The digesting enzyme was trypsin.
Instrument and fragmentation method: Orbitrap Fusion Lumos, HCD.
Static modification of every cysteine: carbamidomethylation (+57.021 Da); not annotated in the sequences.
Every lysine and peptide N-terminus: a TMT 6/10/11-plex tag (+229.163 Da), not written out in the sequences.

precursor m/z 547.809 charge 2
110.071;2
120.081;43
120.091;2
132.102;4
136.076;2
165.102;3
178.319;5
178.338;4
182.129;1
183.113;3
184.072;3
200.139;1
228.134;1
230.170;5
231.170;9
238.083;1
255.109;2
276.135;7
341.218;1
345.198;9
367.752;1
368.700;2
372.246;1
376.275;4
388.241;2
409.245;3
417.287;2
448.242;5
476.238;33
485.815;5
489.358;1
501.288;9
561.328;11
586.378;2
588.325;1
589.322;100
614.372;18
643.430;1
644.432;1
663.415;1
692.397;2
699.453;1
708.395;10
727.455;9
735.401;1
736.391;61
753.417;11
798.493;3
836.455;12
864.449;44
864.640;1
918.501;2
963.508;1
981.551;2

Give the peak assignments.
120.08 (Imm-F), 132.10 (y1), 200.14 (int(QV-28)), 228.13 (int(QV)), 230.17 (cleaved tag), 231.17 (y2), 276.14 (int(FQ)), 341.22 (y3-18), 345.20 (b1), 448.24 (a2), 476.24 (b2), 561.33 (a3), 589.32 (b3), 708.40 (a4), 736.39 (b4), 836.46 (a5), 864.45 (b5)

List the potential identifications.
DMLFQVL
ID confidence: 0.99
Alternatives: -

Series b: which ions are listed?
b1, b2, b3, b4 and b5.

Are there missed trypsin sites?
No, none.

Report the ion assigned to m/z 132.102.
The ion at m/z 132.102 is y1, corresponding to the last residue (L), charge 1+.

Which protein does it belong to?
Sepiapterin reductase (SPR, P35270), residues 178 to 184.